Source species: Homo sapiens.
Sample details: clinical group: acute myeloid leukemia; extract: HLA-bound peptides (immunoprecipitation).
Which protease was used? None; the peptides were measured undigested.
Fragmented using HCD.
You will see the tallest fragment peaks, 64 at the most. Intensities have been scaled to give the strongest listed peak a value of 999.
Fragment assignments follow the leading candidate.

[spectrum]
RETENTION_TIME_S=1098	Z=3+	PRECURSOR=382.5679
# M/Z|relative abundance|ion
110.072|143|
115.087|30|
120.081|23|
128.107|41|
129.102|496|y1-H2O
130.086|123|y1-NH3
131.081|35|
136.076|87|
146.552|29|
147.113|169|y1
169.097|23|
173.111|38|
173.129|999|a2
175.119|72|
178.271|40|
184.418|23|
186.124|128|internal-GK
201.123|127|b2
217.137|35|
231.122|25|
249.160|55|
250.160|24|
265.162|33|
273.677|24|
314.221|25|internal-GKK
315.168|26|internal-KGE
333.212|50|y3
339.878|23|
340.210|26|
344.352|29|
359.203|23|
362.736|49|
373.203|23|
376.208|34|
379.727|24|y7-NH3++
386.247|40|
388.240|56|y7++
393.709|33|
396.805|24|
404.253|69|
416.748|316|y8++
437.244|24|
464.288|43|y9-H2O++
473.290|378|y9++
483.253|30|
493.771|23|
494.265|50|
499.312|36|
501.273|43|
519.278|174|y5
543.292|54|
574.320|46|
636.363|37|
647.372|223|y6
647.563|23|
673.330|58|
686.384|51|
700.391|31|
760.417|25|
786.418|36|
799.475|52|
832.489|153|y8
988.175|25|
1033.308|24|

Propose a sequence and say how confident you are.
  SIIGKKGESVK | high, 99%

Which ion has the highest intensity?
Ion: a2. m/z: 173.129. Corresponds to the first 2 residues (SI), charge 1+, minus CO.